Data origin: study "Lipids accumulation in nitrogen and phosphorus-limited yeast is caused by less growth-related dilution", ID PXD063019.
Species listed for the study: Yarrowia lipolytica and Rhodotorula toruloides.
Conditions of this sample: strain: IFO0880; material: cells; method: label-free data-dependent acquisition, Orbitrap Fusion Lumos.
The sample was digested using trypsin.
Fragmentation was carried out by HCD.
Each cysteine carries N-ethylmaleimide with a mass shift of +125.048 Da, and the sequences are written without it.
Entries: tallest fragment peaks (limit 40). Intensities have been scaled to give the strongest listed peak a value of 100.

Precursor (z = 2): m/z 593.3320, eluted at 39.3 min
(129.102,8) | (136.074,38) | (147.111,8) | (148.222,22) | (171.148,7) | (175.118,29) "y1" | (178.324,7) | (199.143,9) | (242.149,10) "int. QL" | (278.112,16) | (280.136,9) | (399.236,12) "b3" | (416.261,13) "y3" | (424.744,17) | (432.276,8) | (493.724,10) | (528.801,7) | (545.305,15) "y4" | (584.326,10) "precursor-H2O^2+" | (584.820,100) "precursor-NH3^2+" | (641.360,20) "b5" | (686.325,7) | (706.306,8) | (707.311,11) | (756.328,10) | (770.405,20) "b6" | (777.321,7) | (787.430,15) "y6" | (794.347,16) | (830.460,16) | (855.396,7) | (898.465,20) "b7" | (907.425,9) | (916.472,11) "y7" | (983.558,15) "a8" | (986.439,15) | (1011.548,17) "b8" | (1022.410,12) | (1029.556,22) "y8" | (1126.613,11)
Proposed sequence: RIELEEQLR 99%
Bond coverage: 7 of 8 | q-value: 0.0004 | Observed mass: 1184.649 Da | Residues whose order the peaks leave open: L4-E5